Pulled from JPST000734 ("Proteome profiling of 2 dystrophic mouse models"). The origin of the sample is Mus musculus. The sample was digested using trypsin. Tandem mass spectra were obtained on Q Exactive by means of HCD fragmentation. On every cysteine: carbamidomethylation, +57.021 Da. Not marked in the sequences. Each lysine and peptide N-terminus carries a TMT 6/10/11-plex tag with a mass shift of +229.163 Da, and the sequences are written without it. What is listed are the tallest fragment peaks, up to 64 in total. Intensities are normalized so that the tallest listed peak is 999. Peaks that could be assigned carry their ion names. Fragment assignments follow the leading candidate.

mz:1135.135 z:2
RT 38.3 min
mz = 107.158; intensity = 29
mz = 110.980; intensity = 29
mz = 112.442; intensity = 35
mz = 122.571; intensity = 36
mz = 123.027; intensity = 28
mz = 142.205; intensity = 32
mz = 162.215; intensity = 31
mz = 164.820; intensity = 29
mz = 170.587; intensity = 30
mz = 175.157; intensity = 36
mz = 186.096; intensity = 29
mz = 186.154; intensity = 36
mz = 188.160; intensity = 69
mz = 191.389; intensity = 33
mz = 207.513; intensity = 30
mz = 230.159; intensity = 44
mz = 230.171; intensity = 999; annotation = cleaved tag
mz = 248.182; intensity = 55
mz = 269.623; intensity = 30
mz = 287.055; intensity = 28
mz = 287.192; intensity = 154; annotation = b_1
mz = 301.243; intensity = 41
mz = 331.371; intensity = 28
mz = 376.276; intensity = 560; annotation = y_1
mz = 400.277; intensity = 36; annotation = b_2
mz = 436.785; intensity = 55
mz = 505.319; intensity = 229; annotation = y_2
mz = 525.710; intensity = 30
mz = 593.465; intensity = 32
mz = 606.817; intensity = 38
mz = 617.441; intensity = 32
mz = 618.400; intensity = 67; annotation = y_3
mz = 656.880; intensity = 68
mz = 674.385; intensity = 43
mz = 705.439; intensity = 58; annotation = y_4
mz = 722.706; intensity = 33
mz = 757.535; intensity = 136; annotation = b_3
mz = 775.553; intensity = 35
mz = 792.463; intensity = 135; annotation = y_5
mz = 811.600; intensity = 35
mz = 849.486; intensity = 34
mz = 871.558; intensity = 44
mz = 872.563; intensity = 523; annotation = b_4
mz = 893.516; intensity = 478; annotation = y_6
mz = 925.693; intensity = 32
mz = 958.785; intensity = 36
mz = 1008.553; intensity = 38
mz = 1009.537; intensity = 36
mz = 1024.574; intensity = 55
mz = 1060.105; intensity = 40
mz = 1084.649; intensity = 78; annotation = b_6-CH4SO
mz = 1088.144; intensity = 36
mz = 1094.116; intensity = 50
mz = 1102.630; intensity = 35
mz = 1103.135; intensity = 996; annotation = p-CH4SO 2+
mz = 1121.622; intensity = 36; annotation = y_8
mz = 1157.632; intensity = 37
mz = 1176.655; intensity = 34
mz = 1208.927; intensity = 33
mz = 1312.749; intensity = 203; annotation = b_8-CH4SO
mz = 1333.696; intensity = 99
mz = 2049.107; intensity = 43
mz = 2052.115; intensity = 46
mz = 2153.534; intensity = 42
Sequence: GLKDM[+15.9949]ELDTSSIEK - 0.99
Mods: oxidation on M5 | Chemical formula: C89[13C]12H172N19[15N]3O33S | Share of listed intensity explained: 71% | Bond coverage: 11 of 13 | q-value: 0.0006 | Protein match: Ryanodine receptor 1 (Ryr1, E9PZQ0) | Observed mass: 2268.255 Da